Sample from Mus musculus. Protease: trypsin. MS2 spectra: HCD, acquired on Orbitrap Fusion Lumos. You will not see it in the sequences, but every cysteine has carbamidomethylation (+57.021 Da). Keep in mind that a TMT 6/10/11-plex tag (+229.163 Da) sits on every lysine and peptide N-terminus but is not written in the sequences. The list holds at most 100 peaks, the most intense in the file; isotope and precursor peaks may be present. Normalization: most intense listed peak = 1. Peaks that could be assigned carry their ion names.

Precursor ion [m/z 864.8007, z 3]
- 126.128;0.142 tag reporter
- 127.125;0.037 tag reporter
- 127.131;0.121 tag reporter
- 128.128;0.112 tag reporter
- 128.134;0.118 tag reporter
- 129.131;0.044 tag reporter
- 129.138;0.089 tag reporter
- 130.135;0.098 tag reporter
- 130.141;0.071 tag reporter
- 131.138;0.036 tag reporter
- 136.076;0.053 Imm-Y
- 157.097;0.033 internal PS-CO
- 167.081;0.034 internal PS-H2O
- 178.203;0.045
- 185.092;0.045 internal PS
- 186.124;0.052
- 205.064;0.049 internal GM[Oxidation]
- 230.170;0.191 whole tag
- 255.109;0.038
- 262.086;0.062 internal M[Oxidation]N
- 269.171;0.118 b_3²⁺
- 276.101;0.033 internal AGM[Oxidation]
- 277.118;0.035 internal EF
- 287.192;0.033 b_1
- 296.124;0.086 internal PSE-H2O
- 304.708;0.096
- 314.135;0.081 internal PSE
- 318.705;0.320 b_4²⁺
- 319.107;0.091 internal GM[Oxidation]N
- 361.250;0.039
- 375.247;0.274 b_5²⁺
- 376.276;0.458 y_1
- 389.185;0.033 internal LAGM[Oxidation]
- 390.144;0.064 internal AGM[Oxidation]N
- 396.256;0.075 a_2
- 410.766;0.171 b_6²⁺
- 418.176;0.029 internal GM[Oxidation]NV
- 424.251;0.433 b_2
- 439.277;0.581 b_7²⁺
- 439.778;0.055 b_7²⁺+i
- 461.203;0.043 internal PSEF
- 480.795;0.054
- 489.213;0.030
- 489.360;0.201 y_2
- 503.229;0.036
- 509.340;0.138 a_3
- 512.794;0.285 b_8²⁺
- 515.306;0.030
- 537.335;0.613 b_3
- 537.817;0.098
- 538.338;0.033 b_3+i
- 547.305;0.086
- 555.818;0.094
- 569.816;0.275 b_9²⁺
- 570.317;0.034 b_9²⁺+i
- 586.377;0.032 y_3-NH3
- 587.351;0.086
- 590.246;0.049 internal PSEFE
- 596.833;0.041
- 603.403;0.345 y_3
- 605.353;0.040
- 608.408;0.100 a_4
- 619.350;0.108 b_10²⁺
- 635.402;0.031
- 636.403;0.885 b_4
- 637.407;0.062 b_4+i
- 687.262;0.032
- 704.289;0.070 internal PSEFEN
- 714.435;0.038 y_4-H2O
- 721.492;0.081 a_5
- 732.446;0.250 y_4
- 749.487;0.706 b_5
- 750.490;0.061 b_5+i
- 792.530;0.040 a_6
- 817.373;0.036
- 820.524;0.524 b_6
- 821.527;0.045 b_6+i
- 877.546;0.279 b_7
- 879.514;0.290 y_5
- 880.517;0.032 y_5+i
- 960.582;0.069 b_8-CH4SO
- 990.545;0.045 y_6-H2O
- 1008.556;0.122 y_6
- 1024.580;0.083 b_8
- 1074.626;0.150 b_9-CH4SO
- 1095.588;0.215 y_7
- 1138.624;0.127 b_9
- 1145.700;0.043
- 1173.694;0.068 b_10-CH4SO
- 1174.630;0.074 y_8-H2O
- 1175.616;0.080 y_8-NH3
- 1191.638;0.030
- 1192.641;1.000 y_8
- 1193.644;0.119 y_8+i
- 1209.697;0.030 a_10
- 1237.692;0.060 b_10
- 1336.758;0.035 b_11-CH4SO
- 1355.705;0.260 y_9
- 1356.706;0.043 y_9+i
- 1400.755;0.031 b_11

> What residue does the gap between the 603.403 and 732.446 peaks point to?
Gap 129.043: glutamate (E), residue mass 129.043.

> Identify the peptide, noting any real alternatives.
{"GHIVLAGM[Oxidation]NVYPSEFENIK": "99%"}

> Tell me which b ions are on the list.
b1, b2, b3, b4, b5, b6, b7, b8, b9, b10 and b11.

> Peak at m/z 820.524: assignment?
At m/z 820.524: b_6, corresponding to the first 6 residues (GHIVLA), charge 1+.

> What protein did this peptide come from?
Protein disulfide-isomerase A5 (Pdia5, Q921X9), residues 199 to 217.

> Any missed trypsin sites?
No site was missed.